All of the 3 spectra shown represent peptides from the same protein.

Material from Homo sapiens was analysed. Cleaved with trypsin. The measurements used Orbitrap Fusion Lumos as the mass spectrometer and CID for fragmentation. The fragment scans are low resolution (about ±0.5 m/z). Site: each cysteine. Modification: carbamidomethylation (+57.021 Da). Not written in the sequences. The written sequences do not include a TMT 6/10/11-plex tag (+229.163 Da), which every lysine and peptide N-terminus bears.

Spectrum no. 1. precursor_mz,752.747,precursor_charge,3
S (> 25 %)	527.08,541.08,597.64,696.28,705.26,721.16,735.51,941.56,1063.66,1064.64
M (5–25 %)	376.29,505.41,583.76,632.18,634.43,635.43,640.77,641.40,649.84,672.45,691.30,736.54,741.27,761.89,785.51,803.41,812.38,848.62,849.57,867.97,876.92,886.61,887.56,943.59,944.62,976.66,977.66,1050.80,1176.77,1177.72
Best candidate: QNAELTGHISQLTEEK (prob. 0.99)
Labelled peaks: b8^2 541.08 | b9^2 597.64 | b11^2 705.26 | y4 735.51 | y7 1063.66 | y3 634.43 | y5 848.62 | b7 943.59 | y2 505.41 | b14^2 876.92 | b12^2 761.89 | b10^2 640.77 | b7+i 944.62 | y5+i 849.57 | y1 376.29 | b6 886.61 | b13^2 812.38 | y6 976.66 | b4 672.45 | y3+i 635.43 | y6+i 977.66 | y8 1176.77 | b5 785.51 | b6+i 887.56

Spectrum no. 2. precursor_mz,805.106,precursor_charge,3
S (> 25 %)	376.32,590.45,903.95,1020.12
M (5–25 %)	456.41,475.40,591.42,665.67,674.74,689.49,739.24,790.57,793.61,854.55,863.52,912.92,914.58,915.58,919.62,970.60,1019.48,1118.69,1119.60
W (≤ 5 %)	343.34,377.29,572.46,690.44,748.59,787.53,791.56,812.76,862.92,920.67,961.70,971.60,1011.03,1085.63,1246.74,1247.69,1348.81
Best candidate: LSQDQIGFQTFETVDVK (prob. 0.99)
Labelled peaks: b14-H2O^2 903.95 | y3 590.45 | y1 376.32 | b11-H2O^2 739.24 | b10^2 674.74 | y3+i 591.42 | y2 475.40 | b14^2 912.92 | b6 914.58 | y4 689.49 | b10-H2O^2 665.67 | y5 790.57 | b6+i 915.58 | y6 919.62 | b8 1118.69 | y1+i 377.29 | y5+i 791.56 | y4+i 690.44 | y6+i 920.67 | b9 1246.74 | b12^2 812.76 | b13^2 862.92 | b7 971.60 | b1 343.34 | y3-H2O 572.46

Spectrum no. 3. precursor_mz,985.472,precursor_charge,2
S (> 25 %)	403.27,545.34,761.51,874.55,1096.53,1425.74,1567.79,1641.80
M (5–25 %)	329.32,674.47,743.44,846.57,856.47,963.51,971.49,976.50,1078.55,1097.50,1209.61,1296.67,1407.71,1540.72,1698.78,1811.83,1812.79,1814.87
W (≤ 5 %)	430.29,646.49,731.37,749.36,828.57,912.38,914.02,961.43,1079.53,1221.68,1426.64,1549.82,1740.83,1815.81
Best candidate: VTDESIPSYSGSDMPR (prob. 0.99)
Labelled peaks: y10 1096.53 | b6 874.55 | y13 1425.74 | b13 1567.79 | b3 545.34 | b5 761.51 | y15 1641.80 | y3 403.27 | y12 1296.67 | b6-H2O 856.47 | b4 674.47 | a6 846.57 | b7 971.49 | parent-H2O^2 976.50 | y11 1209.61 | y13-H2O 1407.71 | y14 1540.72 | b14 1698.78 | y10+i 1097.50 | b5-H2O 743.44 | b1 329.32 | y10-H2O 1078.55 | b13-H2O 1549.82 | y13+i 1426.64 | y7 749.36 | y8 912.38 | y7-H2O 731.37 | a4 646.49 | b9 1221.68 | b2 430.29

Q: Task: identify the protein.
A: A-kinase anchor protein 9 (AKAP9, Q99996).